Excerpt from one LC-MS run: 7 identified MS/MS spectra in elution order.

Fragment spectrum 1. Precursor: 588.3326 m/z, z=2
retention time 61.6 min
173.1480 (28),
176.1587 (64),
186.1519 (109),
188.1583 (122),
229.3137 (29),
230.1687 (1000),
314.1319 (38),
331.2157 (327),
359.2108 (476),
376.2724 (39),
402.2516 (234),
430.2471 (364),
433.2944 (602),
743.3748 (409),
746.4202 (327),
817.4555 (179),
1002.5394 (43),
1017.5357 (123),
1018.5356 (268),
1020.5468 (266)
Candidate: (+229.16)-EAPTDGK(+229.16) (0.95)
PTMs: a TMT 6/10/11-plex tag on the N-terminus and a TMT 6/10/11-plex tag on K7
Precursor error: -7.9 ppm
Explained intensity: 79%
Cleavages seen: 4 of 6
Annotated peaks: 376.2724 (y1 +K(+229.16)), 433.2944 (y2 +G), 746.4202 (y5 +PTD), 817.4555 (y6 +A), 359.2108 (b1 +(+229.16)-E), 430.2471 (b2 +A), 743.3748 (b5 +PTD), 331.2157 (a1), 402.2516 (a2), 314.1319 (int(PTD)), 230.1687 (whole tag)

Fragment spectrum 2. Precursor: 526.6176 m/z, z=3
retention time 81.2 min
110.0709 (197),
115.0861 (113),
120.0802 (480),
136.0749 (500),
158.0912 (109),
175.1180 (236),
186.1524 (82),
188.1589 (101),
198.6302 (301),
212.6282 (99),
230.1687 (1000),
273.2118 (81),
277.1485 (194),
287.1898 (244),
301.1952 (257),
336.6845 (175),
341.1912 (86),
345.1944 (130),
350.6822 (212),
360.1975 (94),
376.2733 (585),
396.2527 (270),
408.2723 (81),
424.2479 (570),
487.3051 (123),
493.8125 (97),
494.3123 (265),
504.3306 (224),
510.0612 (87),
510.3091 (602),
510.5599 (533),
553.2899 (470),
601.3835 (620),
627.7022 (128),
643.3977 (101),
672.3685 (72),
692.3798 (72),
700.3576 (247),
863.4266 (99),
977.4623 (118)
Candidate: (+229.16)-GHEFYNPQK(+229.16) (0.99)
PTMs: a TMT 6/10/11-plex tag on the N-terminus and a TMT 6/10/11-plex tag on K9
Precursor error: -6.0 ppm
Explained intensity: 65%
Cleavages seen: 8 of 8
Annotated peaks: 376.2733 (y1 +K(+229.16)), 504.3306 (y2 +Q), 601.3835 (y3 +P), 301.1952 (y3++), 287.1898 (b1 +(+229.16)-G), 424.2479 (b2 +H), 212.6282 (b2++), 553.2899 (b3 +E), 277.1485 (b3++), 700.3576 (b4 +F), 350.6822 (b4++), 863.4266 (b5 +Y), 977.4623 (b6 +N), 487.3051 (y2-NH3), 396.2527 (a2), 110.0709 (imm H), 120.0802 (imm F), 136.0749 (imm Y), 230.1687 (whole tag)

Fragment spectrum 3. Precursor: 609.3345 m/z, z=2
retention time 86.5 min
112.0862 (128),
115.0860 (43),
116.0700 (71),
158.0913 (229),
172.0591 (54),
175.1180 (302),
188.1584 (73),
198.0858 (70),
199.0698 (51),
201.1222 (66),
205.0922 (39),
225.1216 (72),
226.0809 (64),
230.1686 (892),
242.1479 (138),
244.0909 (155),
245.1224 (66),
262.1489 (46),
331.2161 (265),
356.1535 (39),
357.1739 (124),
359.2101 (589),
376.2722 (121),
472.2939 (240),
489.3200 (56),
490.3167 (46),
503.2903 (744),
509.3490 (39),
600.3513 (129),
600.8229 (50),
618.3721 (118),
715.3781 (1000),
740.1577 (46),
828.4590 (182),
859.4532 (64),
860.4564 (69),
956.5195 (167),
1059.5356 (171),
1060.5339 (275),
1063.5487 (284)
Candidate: (+229.16)-EIQDLQSR (0.98)
PTMs: a TMT 6/10/11-plex tag on the N-terminus
Precursor error: -5.8 ppm
Explained intensity: 76%
Cleavages seen: 7 of 7
Annotated peaks: 175.1180 (y1 +R), 262.1489 (y2 +S), 503.2903 (y4 +LQ), 859.4532 (y7 +IQD), 359.2101 (b1 +(+229.16)-E), 472.2939 (b2 +I), 600.3513 (b3 +Q), 715.3781 (b4 +D), 828.4590 (b5 +L), 956.5195 (b6 +Q), 158.0913 (y1-NH3), 245.1224 (y2-NH3), 331.2161 (a1), 600.8229 (p-NH3++), 242.1479 (int(IQ)), 244.0909 (int(QD)), 357.1739 (int(IQD)), 112.0862 (imm R-NH3), 230.1686 (whole tag), 860.4564 (y7 iso1)

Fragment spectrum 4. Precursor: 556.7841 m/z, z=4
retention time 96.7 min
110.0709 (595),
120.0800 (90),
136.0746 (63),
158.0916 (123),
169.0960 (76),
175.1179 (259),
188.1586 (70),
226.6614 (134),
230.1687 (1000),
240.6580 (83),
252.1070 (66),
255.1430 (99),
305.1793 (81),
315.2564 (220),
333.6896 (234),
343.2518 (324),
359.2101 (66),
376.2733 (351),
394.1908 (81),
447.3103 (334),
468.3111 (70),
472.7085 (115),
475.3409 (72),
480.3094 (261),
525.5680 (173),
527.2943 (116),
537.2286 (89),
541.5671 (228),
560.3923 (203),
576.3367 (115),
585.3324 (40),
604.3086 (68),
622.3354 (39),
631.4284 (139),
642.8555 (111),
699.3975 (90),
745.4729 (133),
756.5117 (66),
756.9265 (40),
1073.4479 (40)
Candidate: (+229.16)-IHEGC(+45.99)EEPATHNALAK(+229.16) (0.99)
PTMs: a TMT 6/10/11-plex tag on the N-terminus, methylthio (MMTS) blocking on C5 and a TMT 6/10/11-plex tag on K16
Precursor error: -4.9 ppm
Explained intensity: 68%
Cleavages seen: 11 of 15
Annotated peaks: 376.2733 (y1 +K(+229.16)), 447.3103 (y2 +A), 560.3923 (y3 +L), 631.4284 (y4 +A), 745.4729 (y5 +N), 576.3367 (y9++), 343.2518 (b1 +(+229.16)-I), 480.3094 (b2 +H), 240.6580 (b2++), 305.1793 (b3++ +E), 333.6896 (b4++ +G), 472.7085 (b6++ +C(+45.99)E), 1073.4479 (b7 +E), 537.2286 (b7++), 315.2564 (a1), 169.0960 (int(PA)), 252.1070 (int(HN)), 110.0709 (imm H), 230.1687 (whole tag)

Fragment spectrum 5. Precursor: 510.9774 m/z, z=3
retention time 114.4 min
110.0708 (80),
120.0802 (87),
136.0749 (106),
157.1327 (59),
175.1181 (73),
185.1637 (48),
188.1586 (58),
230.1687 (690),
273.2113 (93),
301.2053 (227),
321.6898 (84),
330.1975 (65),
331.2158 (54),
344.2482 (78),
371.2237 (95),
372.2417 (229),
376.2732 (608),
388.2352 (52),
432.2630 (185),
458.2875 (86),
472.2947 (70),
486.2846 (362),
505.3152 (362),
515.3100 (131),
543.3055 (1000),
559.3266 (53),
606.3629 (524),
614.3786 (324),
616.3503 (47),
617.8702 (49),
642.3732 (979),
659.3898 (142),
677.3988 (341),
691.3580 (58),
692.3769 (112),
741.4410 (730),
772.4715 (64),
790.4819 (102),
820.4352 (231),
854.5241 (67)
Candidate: (+229.16)-AANGVVLATEK(+229.16) (0.99)
PTMs: a TMT 6/10/11-plex tag on the N-terminus and a TMT 6/10/11-plex tag on K11
Precursor error: -5.2 ppm
Explained intensity: 82%
Cleavages seen: 10 of 10
Annotated peaks: 376.2732 (y1 +K(+229.16)), 505.3152 (y2 +E), 606.3629 (y3 +T), 677.3988 (y4 +A), 790.4819 (y5 +L), 301.2053 (b1 +(+229.16)-A), 372.2417 (b2 +A), 486.2846 (b3 +N), 543.3055 (b4 +G), 642.3732 (b5 +V), 741.4410 (b6 +V), 854.5241 (b7 +L), 659.3898 (y4-H2O), 330.1975 (y4-H2O++), 772.4715 (y5-H2O), 273.2113 (a1), 344.2482 (a2), 458.2875 (a3), 515.3100 (a4), 614.3786 (a5), 230.1687 (whole tag)

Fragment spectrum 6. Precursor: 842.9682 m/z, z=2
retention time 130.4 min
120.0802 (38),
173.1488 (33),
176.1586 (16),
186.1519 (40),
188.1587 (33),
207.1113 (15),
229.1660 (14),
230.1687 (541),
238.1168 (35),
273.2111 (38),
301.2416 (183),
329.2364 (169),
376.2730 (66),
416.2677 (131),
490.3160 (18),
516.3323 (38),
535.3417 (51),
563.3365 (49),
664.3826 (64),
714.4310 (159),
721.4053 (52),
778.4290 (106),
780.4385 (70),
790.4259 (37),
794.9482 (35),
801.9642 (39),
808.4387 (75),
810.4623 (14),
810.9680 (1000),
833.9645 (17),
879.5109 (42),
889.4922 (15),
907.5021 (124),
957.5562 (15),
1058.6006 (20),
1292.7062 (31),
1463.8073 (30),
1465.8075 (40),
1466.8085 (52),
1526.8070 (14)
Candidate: (+229.16)-VSFTGSVPTGM(+15.99)K(+229.16) (0.99)
PTMs: a TMT 6/10/11-plex tag on the N-terminus, oxidation on M11 and a TMT 6/10/11-plex tag on K12
Precursor error: -3.1 ppm
Explained intensity: 86%
Cleavages seen: 8 of 11
Annotated peaks: 376.2730 (y1 +K(+229.16)), 778.4290 (y5), 329.2364 (b1 +(+229.16)-V), 416.2677 (b2 +S), 563.3365 (b3 +F), 664.3826 (b4 +T), 721.4053 (b5 +G), 808.4387 (b6 +S), 907.5021 (b7 +V), 516.3323 (y3-CH4SO), 714.4310 (y5-CH4SO), 957.5562 (y8-CH4SO), 1058.6006 (y9-CH4SO), 790.4259 (b6-H2O), 889.4922 (b7-H2O), 301.2416 (a1), 535.3417 (a3), 780.4385 (a6), 879.5109 (a7), 810.9680 (p-CH4SO++), 833.9645 (p-H2O++), 120.0802 (imm F), 230.1687 (whole tag)

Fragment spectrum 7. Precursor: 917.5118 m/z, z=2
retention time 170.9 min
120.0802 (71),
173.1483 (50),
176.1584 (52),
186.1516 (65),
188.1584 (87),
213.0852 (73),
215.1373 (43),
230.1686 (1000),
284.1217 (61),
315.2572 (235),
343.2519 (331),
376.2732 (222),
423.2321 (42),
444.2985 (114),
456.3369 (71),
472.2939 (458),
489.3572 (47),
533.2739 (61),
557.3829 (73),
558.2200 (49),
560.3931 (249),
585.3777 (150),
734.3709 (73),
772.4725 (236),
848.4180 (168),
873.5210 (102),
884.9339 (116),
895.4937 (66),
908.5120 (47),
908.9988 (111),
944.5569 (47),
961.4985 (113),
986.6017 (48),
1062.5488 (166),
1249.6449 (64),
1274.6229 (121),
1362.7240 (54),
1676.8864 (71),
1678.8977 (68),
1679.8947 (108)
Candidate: (+229.16)-LEIC(+45.99)NLTPDALK(+229.16) (0.99)
PTMs: a TMT 6/10/11-plex tag on the N-terminus, methylthio (MMTS) blocking on C4 and a TMT 6/10/11-plex tag on K12
Precursor error: -3.0 ppm
Explained intensity: 81%
Cleavages seen: 10 of 11
Annotated peaks: 376.2732 (y1 +K(+229.16)), 489.3572 (y2 +L), 560.3931 (y3 +A), 772.4725 (y5 +PD), 873.5210 (y6 +T), 986.6017 (y7 +L), 1249.6449 (y9 +C(+45.99)N), 1362.7240 (y10 +I), 343.2519 (b1 +(+229.16)-L), 472.2939 (b2 +E), 585.3777 (b3 +I), 734.3709 (b4 +C(+45.99)), 848.4180 (b5 +N), 961.4985 (b6 +L), 1062.5488 (b7 +T), 1274.6229 (b9 +PD), 315.2572 (a1), 444.2985 (a2), 557.3829 (a3), 908.5120 (p-H2O++), 908.9988 (p-NH3++), 213.0852 (int(PD)), 215.1373 (int(LT)), 284.1217 (int(PDA)), 230.1686 (whole tag)

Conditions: The study's record names Mus musculus and Rattus norvegicus. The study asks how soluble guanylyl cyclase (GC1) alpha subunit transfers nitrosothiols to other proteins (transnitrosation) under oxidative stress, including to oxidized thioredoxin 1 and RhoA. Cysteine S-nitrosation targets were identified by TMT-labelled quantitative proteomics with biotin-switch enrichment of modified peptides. Proteins digested with trypsin, TMT 10-plex labelled, pooled, high-pH RP fractionated; biotinylated (formerly S-nitrosated) peptides enriched by avidin affinity; nano-LC C18 on Orbitrap, data-dependent CID MS/MS. Digestion enzyme: trypsin. Acquisition instrument: Q Exactive HF.